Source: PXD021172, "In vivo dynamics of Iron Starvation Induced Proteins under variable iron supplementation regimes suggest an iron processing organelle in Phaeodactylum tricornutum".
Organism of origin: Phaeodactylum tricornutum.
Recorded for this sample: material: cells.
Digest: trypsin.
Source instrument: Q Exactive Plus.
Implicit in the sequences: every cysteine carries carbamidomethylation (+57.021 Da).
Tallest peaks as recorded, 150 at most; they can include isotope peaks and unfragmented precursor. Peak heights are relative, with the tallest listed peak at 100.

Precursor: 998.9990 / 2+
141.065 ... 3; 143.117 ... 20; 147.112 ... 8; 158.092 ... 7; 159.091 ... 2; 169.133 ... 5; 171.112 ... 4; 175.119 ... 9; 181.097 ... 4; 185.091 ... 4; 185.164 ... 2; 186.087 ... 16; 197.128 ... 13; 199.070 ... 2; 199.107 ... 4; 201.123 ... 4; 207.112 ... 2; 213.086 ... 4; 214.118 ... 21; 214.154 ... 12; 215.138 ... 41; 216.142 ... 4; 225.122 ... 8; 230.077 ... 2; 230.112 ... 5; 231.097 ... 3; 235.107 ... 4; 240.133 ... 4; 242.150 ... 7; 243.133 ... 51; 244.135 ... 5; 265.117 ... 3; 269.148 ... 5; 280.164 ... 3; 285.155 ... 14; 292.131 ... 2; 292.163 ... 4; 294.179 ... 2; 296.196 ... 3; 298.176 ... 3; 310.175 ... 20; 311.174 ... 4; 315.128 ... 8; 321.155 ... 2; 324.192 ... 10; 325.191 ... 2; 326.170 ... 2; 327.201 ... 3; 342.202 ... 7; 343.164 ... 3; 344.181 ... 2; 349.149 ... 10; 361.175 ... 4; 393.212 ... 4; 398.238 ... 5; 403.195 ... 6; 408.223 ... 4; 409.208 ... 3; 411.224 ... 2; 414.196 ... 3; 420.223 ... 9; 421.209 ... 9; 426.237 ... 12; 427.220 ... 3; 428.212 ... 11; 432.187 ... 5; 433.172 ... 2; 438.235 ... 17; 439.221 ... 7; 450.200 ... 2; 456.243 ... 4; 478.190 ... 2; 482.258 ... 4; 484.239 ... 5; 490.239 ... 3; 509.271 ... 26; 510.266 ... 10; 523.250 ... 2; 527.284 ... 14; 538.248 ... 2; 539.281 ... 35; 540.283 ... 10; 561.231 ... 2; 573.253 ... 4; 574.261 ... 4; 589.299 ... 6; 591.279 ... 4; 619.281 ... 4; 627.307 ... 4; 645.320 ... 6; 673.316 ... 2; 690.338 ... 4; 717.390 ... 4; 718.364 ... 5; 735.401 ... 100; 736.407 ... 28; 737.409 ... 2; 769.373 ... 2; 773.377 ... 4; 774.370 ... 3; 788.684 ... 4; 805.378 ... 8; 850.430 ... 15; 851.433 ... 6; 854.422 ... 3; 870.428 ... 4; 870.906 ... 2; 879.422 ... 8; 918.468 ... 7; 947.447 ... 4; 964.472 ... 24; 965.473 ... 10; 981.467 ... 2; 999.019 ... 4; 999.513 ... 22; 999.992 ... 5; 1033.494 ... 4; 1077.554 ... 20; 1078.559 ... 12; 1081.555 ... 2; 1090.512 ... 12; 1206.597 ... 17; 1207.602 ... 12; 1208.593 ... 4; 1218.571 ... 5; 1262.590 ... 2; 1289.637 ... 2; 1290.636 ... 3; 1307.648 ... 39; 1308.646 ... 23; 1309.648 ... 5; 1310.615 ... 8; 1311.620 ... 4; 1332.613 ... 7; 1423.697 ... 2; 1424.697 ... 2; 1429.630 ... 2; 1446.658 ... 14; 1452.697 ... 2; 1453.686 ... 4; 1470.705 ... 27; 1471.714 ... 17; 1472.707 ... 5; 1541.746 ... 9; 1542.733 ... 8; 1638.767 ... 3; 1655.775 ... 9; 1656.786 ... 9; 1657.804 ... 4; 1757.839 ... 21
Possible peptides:
  ELVNAYTELNDPVTQYK (99%)
Modified residues: none
Formula: C89H137N21O31
Calculated mass: 1995.9789 Da
Matched intensity: 69%
Backbone bonds with an ion: 14 of 16
Protein match: Lysine--tRNA ligase (PHATRDRAFT_42289, B7GAE4)
Species: Phaeodactylum tricornutum
Measured neutral mass: 1995.983 Da
Assignments: y1 at 147.112 | int(NA-CO) at 158.092 | int(PV-CO) at 169.133 | int(DP-CO) at 185.091 | int(NA) at 186.087 | int(PV) at 197.128 | int(VT) at 201.123 | int(AY-CO) at 207.112 | int(DP) at 213.086 | int(VN) at 214.118 | a2 at 215.138 | a2 isotope at 216.142 | b2-H2O at 225.122 | int(ND) at 230.077 | int(TQ) at 230.112 | int(TE) at 231.097 | int(AY) at 235.107 | b2 at 243.133 | b2 isotope at 244.135 | int(YT) at 265.117 | int(PVT-H2O) at 280.164 | int(VNA) at 285.155 | int(QY) at 292.131 | y2-H2O at 292.163 | int(PVT) at 298.176 | y2 at 310.175 | b3-H2O at 324.192 | int(TEL-H2O) at 326.170 | int(LVN) at 327.201 | b3 at 342.202 | int(TEL) at 344.181 | int(NAY) at 349.149 | int(LVNA) at 398.238 | y3-H2O at 420.223 | y3-NH3 at 421.209 | y3 at 438.235 | b4-NH3 at 439.221 | int(NAYT) at 450.200 | b4 at 456.243 | b5-H2O at 509.271 | b5 at 527.284 | y4 at 539.281 | y4 isotope at 540.283 | int(PVTQY) at 589.299 | y11-H2O++ at 645.320 | b6-NH3 at 673.316 | b6 at 690.338 | y6-H2O at 717.390 | y6 at 735.401 | y6 isotope at 736.407 | y6 2nd isotope at 737.409 | b7-H2O at 773.377 | b7-NH3 at 774.370 | y7 at 850.430 | y7 isotope at 851.433 | y8-NH3 at 947.447 | y8 at 964.472 | y8 isotope at 965.473 | y9 at 1077.554 | y9 isotope at 1078.559 | y10 at 1206.597 | y10 isotope at 1207.602 | b11 at 1262.590 | y11-H2O at 1289.637 | y11 at 1307.648 | y11 isotope at 1308.646 | y11 2nd isotope at 1309.648 | y12-H2O at 1452.697 | y12-NH3 at 1453.686 | y12 at 1470.705 | y12 isotope at 1471.714 | y12 2nd isotope at 1472.707 | y13 at 1541.746 | y14-NH3 at 1638.767 | y14 at 1655.775 | y14 isotope at 1656.786